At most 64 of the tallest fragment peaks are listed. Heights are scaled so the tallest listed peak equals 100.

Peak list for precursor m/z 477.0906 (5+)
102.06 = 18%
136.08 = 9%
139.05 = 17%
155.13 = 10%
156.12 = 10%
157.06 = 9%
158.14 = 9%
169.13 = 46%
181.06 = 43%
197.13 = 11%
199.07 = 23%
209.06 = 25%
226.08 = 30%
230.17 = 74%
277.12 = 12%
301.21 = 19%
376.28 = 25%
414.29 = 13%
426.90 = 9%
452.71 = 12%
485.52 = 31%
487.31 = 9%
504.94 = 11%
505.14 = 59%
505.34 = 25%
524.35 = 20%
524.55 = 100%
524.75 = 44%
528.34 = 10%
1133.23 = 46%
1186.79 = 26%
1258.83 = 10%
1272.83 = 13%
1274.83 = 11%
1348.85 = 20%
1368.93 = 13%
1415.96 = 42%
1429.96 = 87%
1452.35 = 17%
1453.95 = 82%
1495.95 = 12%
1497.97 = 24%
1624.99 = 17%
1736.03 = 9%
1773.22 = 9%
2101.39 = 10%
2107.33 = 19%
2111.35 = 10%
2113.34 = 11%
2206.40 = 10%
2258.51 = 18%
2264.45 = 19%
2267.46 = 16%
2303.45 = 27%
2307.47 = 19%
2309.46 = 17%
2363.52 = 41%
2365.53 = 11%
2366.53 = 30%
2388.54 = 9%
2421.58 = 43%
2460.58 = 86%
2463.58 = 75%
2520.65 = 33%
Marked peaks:
1495.95 → y9
1624.99 → y10 +E
301.21 → b1 +[+229.1629]-A
414.29 → b2 +I
528.34 → b3 +N
1736.03 → y11-NH3
102.06 → immonium E
230.17 → cleaved tag
Candidate sequences:
* [+229.1629]-AINTQEVAVK[+229.1629]EK[+229.1629]HAR, strong
Chemical formula: C96[13C]12H184N27[15N]3O29
Precursor error: +0.3 ppm
Matched intensity: 10%
Measured neutral mass: 2380.417 Da
Order not fixed by the main ion series: T4-Q5, V7-R15

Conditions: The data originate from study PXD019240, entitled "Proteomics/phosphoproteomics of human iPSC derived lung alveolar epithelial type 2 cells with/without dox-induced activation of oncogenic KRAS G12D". Source species: Homo sapiens. Protease: trypsin. Analysis was carried out on Q Exactive HF-X. Multiply charged fragments may be listed at their singly charged m/z, since the data were charge-deconvoluted.